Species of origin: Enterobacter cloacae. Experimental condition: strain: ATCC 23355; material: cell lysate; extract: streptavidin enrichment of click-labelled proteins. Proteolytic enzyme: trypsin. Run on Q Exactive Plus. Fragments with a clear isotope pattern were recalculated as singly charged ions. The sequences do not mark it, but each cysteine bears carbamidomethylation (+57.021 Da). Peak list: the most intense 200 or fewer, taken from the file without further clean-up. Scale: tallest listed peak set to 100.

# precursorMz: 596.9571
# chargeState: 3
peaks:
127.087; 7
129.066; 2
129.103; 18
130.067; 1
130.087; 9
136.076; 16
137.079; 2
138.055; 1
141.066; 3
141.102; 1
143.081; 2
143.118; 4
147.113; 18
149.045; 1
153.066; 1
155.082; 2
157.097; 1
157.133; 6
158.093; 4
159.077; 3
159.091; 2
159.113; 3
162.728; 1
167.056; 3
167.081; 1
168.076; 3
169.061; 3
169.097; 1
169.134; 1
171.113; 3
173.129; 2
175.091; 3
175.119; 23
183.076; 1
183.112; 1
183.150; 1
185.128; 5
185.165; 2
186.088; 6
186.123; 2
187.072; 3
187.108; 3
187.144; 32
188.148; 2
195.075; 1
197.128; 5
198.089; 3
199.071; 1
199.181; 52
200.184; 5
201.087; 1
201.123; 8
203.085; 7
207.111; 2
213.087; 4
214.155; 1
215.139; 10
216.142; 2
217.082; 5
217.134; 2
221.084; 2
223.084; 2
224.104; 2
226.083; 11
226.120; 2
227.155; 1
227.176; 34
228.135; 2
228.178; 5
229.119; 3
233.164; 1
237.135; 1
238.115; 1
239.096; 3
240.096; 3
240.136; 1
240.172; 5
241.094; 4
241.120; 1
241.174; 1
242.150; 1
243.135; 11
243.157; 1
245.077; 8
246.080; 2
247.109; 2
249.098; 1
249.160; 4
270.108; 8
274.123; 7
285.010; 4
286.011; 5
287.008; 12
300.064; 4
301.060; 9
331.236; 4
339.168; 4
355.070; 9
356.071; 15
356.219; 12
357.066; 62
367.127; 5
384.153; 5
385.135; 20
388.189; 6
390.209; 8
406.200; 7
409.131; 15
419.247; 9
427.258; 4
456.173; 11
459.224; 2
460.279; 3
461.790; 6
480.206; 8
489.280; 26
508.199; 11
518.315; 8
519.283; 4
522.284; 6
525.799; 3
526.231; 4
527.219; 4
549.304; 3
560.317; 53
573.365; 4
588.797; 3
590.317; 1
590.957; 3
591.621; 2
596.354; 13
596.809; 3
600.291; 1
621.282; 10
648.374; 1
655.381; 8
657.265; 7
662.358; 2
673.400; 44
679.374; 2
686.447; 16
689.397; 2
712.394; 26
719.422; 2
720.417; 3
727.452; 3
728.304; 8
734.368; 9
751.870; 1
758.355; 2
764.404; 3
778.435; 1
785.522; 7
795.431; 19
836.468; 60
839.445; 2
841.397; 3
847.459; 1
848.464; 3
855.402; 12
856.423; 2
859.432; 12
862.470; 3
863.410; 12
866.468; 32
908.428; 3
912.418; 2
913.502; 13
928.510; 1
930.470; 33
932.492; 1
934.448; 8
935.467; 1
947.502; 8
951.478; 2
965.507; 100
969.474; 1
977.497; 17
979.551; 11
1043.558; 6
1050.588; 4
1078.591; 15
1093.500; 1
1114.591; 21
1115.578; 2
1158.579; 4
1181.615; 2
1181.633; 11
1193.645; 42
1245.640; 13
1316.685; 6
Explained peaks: 158.09 [a2], 168.08 [b2-H2O], 169.06 [b2-NH3], 175.12 [y1], 186.09 [b2], 270.11 [b3-NH3], 384.15 [b4-H2O], 385.14 [b4-NH3], 419.25 [y3], 456.17 [b5-NH3], 518.32 [y4], 522.28 [y9²⁺], 526.23 [b6-H2O], 527.22 [b6-NH3], 549.30 [y10-NH3²⁺], 590.96 [p-H2O³⁺], 655.38 [y5], 657.27 [b7-H2O], 712.39 [y6], 728.30 [b8-H2O], 751.87 [y14²⁺], 795.43 [y7-CH4SO], 841.40 [b9-H2O], 859.43 [b9], 866.47 [y8-CH4SO], 912.42 [b10-H2O], 930.47 [b10], 979.55 [y9-CH4SO], 1043.56 [y9], 1050.59 [y10-CH4SO], 1114.59 [y10], 1115.58 [y10+i], 1181.63 [y11-CH4SO], 1245.64 [y11], 1316.69 [y12]
Peptide matches: {"QGTDAAMALAM[Oxidation]GHVMLR": "99%"}
Chemical formula: C73H125N23O23S3
Precursor mass error: +0.8 ppm
Bonds covered: 13 of 16
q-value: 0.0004
Neutral mass: 1787.849 Da
Order not fixed by the main ion series: Q1-G2, D4-A5, M15-L16